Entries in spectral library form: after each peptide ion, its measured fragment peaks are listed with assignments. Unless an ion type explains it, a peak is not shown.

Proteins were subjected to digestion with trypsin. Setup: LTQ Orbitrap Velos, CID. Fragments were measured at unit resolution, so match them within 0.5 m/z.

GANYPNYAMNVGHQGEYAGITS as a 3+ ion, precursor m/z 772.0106
406.16	5	b4
852.51	6	b16 2+
946.27	18	y18-H2O 2+ or y18-NH3 2+
955.10	33	y18 2+
969.73	11	b18 2+
998.15	19	b19 2+
1054.76	100	b20 2+
1105.22	12	b21 2+
Reliability: 0.99